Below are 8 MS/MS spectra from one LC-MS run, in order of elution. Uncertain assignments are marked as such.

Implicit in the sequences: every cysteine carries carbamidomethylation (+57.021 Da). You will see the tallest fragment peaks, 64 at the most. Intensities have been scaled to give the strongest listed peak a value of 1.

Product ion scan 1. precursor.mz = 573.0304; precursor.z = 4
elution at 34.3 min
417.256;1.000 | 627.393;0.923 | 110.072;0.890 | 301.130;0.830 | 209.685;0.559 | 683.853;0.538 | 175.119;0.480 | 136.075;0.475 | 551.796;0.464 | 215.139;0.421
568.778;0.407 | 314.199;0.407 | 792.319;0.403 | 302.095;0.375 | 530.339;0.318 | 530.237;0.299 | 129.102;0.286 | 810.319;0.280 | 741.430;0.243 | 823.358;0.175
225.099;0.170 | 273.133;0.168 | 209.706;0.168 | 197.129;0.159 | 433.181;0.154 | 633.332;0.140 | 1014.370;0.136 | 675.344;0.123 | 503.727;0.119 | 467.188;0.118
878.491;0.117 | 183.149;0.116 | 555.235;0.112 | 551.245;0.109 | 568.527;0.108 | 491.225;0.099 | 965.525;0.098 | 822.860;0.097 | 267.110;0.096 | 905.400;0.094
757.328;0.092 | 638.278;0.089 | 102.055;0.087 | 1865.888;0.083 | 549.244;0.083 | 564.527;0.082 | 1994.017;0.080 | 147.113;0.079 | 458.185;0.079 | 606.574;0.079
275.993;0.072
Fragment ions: 175.119 -> y1 +R | 417.256 -> y3 +NK | 530.339 -> y4 +I | 627.393 -> y5 +P | 314.199 -> y5^2 | 741.430 -> y6 +N | 878.491 -> y7 +H | 965.525 -> y8 +S | 551.796 -> y9^2 +H | 633.332 -> y10^2 +Y | 683.853 -> y11^2 +T | 638.278 -> b5 | 810.319 -> b7 +N[Deamidated]G | 675.344 -> y11-NH3^2 | 491.225 -> b4-H2O | 792.319 -> b7-H2O | 905.400 -> b8-H2O | 503.727 -> b9-H2O^2 | 822.860 -> b14-H2O^2 | 823.358 -> b14-NH3^2 | 102.055 -> a1 | 215.139 -> a2 | 568.527 -> precursor-H2O^4 | 568.778 -> precursor-NH3^4 | 225.099 -> internal HS | 267.110 -> internal EH | 273.133 -> internal YH-CO | 301.130 -> internal YH | 302.095 -> internal EN[Deamidated]G | 110.072 -> H immonium | 136.075 -> Y immonium
Rank 1: EIEHEN[Deamidated]GITYHSHNPINKR
Est. probability: 90%
Cleavages seen: 12 of 18

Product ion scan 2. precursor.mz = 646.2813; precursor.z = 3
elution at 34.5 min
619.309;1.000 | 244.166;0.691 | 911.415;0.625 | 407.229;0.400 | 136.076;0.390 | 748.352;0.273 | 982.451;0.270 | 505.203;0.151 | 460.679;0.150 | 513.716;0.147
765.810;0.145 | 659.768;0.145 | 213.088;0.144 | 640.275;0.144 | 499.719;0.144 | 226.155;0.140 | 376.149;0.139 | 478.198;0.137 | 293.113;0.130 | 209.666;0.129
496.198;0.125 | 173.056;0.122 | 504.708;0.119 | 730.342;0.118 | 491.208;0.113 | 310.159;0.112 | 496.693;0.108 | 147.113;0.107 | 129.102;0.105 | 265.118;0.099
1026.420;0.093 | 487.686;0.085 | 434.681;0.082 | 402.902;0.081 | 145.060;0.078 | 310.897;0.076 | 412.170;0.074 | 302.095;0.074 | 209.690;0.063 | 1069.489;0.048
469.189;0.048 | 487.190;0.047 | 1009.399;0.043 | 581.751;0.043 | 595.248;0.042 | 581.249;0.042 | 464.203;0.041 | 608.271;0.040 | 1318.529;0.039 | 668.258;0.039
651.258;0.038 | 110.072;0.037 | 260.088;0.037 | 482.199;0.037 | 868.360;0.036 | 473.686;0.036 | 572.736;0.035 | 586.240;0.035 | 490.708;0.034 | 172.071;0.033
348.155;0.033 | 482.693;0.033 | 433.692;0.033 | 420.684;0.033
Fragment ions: 147.113 -> y1 +K | 244.166 -> y2 +P | 407.229 -> y3 +Y | 619.309 -> y5 +PD | 310.159 -> y5^2 | 748.352 -> y6 +E | 911.415 -> y7 +Y | 982.451 -> y8 +A | 1069.489 -> y9 +S | 173.056 -> b2 +N[Deamidated]G | 260.088 -> b3 +S | 640.275 -> b6 +DHK | 868.360 -> b8 +NN | 434.681 -> b8^2 | 478.198 -> b9^2 +S | 1026.420 -> b10 +A | 513.716 -> b10^2 | 595.248 -> b11^2 +Y | 1318.529 -> b12 +E | 659.768 -> b12^2 | 765.810 -> b14^2 +PD | 129.102 -> y1-H2O | 226.155 -> y2-H2O | 730.342 -> y6-H2O | 469.189 -> b9-H2O^2 | 1009.399 -> b10-NH3 | 504.708 -> b10-H2O^2 | 505.203 -> b10-NH3^2 | 586.240 -> b11-H2O^2 | 651.258 -> b12-NH3^2 | 145.060 -> a2 | 213.088 -> internal PD | 265.118 -> internal YE-CO | 293.113 -> internal YE | 376.149 -> internal PDY | 110.072 -> H immonium | 136.076 -> Y immonium
Rank 1: N[Deamidated]GSDHKNNSAYEPDYPK
Est. probability: 95%
Cleavages seen: 11 of 16
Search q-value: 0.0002
Taxon: Arabidopsis thaliana

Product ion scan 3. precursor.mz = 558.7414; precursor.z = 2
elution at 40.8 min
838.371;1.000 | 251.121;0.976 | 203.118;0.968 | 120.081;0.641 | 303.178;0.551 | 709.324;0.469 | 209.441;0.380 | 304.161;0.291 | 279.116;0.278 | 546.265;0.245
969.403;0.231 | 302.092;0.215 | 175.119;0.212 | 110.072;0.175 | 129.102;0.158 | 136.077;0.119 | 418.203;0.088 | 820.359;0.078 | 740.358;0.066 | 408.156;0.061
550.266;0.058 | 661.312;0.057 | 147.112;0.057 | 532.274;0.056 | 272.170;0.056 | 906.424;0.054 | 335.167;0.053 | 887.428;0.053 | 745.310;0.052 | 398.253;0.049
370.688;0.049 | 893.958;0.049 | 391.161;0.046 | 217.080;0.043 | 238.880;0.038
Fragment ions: 175.119 -> y1 +R | 303.178 -> y2 +Q | 418.203 -> y3 +N[Deamidated] | 546.265 -> y4 +Q | 709.324 -> y5 +Y | 838.371 -> y6 +E | 969.403 -> y7 +M | 279.116 -> b2 +FM | 408.156 -> b3 +E | 820.359 -> y6-H2O | 251.121 -> a2 | 120.081 -> F immonium | 136.077 -> Y immonium
Rank 1: FMEYQN[Deamidated]QR
Est. probability: 90%
Next best: FMEYQNQ[Deamidated]R [10%]
Cleavages seen: 7 of 7
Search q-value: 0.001

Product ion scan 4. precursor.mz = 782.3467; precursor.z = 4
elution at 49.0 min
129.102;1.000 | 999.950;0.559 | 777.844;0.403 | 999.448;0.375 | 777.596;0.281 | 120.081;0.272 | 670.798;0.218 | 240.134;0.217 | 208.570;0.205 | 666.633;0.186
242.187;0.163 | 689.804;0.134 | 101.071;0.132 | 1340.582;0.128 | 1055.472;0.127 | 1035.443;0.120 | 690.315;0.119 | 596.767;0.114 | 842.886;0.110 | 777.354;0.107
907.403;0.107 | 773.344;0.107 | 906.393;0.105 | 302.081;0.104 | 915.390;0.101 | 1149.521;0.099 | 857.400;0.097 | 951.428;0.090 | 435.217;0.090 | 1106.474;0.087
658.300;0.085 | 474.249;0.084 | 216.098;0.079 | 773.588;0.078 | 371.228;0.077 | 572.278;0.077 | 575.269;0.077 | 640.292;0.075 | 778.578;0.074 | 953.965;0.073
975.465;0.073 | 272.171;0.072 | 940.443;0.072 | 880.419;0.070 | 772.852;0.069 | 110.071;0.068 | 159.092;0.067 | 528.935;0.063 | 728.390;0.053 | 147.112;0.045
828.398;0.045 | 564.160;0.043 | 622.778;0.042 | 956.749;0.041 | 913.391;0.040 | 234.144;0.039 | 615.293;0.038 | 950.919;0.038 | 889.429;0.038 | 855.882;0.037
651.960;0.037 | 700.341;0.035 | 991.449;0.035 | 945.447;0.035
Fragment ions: 147.112 -> y1 +K | 435.217 -> y4 +SSN | 572.278 -> y5 +H | 700.341 -> y6 +Q | 828.398 -> y7 +Q | 975.465 -> y8 +F | 1149.521 -> y10 +SS | 575.269 -> y10^2 | 855.882 -> y16^2 | 913.391 -> y17^2 +N[Deamidated] | 651.960 -> y18^3 +K | 956.749 -> y27^3 | 999.448 -> y28^3 +K | 857.400 -> b8 | 915.390 -> b18^2 | 129.102 -> y1-H2O | 640.292 -> y11-NH3^2 | 240.134 -> b2-H2O | 906.393 -> b18-H2O^2 | 777.596 -> precursor-H2O^4 | 777.844 -> precursor-NH3^4 | 101.071 -> Q immonium | 110.071 -> H immonium | 120.081 -> F immonium
Rank 1: EKEGNGIEEADKN[Deamidated]GDNGAFSSFQQHSSNK with an M+1 precursor
Est. probability: 70%
Next best: EKEGNGIEEADKNGDN[Deamidated]GAFSSFQQHSSNK with an M+1 precursor [15%]

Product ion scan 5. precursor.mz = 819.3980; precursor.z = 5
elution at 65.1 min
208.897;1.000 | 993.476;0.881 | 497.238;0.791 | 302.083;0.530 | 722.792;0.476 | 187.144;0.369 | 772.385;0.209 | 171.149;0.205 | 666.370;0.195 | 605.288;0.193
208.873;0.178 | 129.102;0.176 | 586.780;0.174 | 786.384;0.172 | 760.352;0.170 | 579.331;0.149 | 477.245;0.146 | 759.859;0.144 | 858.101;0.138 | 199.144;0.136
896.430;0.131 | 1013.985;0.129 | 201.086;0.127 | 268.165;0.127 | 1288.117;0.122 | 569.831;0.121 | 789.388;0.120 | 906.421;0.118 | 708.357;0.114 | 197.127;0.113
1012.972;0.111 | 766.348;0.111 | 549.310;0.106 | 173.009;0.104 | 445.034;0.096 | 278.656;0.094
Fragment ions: 579.331 -> y5 | 666.370 -> y6 +S | 896.430 -> y8 +DD | 993.476 -> y9 +P | 497.238 -> y9^2 | 759.859 -> y14^2 | 858.101 -> b23^3 | 197.127 -> b2-H2O | 187.144 -> a2 | 268.165 -> internal PVA
Rank 1: TLSKYEEM[Oxidation]NKPSAPLTSHEPAMIPVAEEPDDSPIHGR with an M+3 precursor
Est. probability: 30%
Next best: TLSKYEEMNKPSAPLTSHEPAM[Oxidation]IPVAEEPDDSPIHGR with an M+3 precursor [30%]

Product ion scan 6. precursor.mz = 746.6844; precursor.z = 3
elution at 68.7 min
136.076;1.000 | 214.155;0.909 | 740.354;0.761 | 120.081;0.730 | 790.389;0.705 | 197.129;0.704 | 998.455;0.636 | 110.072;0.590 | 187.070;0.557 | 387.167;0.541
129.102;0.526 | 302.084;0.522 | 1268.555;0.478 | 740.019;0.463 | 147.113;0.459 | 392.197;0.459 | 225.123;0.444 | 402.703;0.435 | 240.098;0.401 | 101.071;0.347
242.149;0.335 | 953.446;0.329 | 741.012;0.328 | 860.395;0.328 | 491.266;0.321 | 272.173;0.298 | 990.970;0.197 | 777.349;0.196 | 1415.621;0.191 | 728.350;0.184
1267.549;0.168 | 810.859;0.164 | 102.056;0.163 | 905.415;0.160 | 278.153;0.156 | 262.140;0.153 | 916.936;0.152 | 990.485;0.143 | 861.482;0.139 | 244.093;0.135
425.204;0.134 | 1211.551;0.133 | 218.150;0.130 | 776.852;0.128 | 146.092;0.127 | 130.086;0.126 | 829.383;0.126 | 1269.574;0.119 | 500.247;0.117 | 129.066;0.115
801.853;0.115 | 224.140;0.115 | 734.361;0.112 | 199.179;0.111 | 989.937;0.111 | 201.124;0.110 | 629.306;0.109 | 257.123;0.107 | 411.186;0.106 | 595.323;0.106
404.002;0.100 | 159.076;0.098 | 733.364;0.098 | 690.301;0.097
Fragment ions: 147.113 -> y1 +K | 278.153 -> y2 +M | 392.197 -> y3 +N | 491.266 -> y4 +V | 733.364 -> y6 +NQ | 790.389 -> y7 +G | 953.446 -> y8 +Y | 1211.551 -> y10 +EE | 1268.555 -> y11 +G | 1415.621 -> y12 +F | 776.852 -> y13^2 +H | 905.415 -> y16^2 +GSI | 998.455 -> y18^2 +GE | 242.149 -> b2 +QL | 129.102 -> y1-H2O | 130.086 -> y1-NH3 | 989.937 -> y18-NH3^2 | 224.140 -> b2-H2O | 225.123 -> b2-NH3 | 411.186 -> b4-NH3 | 402.703 -> b8-H2O^2 | 1267.549 -> b12-NH3 | 101.071 -> a1 | 214.155 -> a2 | 740.354 -> precursor-H2O^3 | 159.076 -> internal GE-CO | 187.070 -> internal GE | 201.124 -> internal SI | 244.093 -> internal GEG | 102.056 -> E immonium | 110.072 -> H immonium | 120.081 -> F immonium | 136.076 -> Y immonium | 734.361 -> y6 M+1 | 777.349 -> y13^2 M+1
Rank 1: QLGEGSIHFGEEYGNQVNMK with an M+1 precursor
Est. probability: 99%
Cleavages seen: 13 of 19
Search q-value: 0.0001

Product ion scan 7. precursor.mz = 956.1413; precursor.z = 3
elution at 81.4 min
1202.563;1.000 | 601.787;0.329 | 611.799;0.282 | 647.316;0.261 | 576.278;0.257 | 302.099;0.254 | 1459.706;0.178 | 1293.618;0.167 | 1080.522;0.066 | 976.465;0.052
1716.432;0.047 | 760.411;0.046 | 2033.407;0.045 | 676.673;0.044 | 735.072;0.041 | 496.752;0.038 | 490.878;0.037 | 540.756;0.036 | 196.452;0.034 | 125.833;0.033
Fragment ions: 976.465 -> y8 | 1202.563 -> y10 +PE | 601.787 -> y10^2 | 1459.706 -> y13 +GSL | 1080.522 -> b10 | 540.756 -> b10^2 | 576.278 -> b11^2 +A | 611.799 -> b12^2 +A | 1293.618 -> b13 +A | 647.316 -> b13^2
Rank 1: ELAMEHANLAAAAIGSLPETDNEDVKR with an M+1 precursor
Est. probability: 90%
Cleavages seen: 7 of 26
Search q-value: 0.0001
Taxon: Arabidopsis thaliana

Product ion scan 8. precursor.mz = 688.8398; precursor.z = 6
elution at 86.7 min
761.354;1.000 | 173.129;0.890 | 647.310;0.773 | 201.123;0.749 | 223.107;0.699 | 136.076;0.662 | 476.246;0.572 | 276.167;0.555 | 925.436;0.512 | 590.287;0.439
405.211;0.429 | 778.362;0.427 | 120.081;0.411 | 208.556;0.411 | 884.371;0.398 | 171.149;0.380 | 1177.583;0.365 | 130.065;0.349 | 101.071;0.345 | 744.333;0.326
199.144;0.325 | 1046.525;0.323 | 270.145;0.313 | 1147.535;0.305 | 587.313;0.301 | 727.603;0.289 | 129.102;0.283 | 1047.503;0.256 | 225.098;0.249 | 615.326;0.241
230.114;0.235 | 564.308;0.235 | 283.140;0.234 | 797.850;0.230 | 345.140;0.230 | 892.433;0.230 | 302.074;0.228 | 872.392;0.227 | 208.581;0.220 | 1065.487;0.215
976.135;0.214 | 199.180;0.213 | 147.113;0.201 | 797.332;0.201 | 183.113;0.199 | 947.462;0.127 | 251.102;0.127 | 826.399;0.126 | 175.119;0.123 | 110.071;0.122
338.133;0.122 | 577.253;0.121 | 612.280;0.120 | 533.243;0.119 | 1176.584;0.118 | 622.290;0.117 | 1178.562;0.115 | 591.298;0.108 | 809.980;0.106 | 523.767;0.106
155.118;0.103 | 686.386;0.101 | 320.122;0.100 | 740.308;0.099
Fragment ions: 175.119 -> y1 +R | 276.167 -> y2 +T | 405.211 -> y3 +E | 476.246 -> y4 +A | 590.287 -> y5 +N | 647.310 -> y6 +G | 761.354 -> y7 +N | 201.123 -> b2 +LS | 230.114 -> y4-NH3^2 | 744.333 -> y7-NH3 | 872.392 -> y8-NH3 | 826.399 -> y15-NH3^2 | 183.113 -> b2-H2O | 270.145 -> b3-H2O | 173.129 -> a2 | 223.107 -> internal SY-CO | 225.098 -> internal HS | 251.102 -> internal SY | 320.122 -> internal SSY-H2O | 338.133 -> internal SSY | 345.140 -> internal SEQ | 101.071 -> Q immonium | 110.071 -> H immonium | 120.081 -> F immonium | 136.076 -> Y immonium
Rank 1: LSSYSLNSVSAHFLSEQKEDVHHSIITDLQNGNAETR with an M+1 precursor
Est. probability: 45%
Next best: LSSYSLN[Deamidated]SVSAHFLSEQKEDVHHSIITDLQNGNAETR [10%]

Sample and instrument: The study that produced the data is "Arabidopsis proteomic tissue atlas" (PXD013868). The sample material stems from Arabidopsis thaliana. Experimental condition: strain: Columbia-0; genotype: wild type. The digestion used trypsin. These are HCD spectra acquired on Q Exactive HF.